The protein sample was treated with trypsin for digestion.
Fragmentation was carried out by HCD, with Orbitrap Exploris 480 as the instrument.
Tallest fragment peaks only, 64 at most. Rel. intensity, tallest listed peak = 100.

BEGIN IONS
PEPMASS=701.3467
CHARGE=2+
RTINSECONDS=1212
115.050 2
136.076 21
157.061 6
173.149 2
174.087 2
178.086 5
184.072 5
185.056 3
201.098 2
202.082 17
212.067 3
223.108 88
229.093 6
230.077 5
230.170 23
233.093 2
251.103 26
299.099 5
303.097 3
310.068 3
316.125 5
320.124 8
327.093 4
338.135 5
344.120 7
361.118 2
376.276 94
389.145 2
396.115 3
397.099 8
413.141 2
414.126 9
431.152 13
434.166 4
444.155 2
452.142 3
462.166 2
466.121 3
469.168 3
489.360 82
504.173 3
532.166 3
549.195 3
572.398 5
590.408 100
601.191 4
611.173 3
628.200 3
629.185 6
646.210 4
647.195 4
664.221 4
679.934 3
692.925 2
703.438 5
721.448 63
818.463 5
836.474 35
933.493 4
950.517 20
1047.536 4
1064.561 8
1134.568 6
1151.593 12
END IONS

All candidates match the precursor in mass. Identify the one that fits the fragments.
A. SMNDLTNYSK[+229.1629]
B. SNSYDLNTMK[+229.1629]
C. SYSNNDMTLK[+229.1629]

Choice C (SYSNNDMTLK[+229.1629]).

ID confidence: 99%
Peaks accounted for:
m/z 590.408: y(3)
m/z 376.276: y(1)
m/z 223.108: a(2)
m/z 489.360: y(2)
m/z 721.448: y(4)
m/z 836.474: y(5)
m/z 251.103: b(2)
m/z 230.170: cleaved tag
m/z 136.076: Imm-Y
m/z 950.517: y(6)
m/z 202.082: int SN
m/z 431.152: int SNND
m/z 1151.593: y(8)
m/z 1064.561: y(7)
m/z 320.124: b(3)-H2O
m/z 344.120: int NND
m/z 229.093: int NN
m/z 1134.568: y(8)-NH3
m/z 703.438: y(4)-H2O
m/z 230.077: int ND
m/z 338.135: b(3)
m/z 184.072: int SN-H2O
m/z 316.125: int SNN
m/z 818.463: y(5)-H2O
m/z 572.398: y(3)-H2O
m/z 664.221: b(6)-NH3
m/z 933.493: y(6)-NH3
m/z 1047.536: y(7)-NH3
m/z 434.166: b(4)-H2O
m/z 549.195: b(5)-NH3
m/z 201.098: int NN-CO
m/z 361.118: int NDM
m/z 233.093: b(2)-H2O
m/z 462.166: int NDMT
m/z 174.087: int SN-CO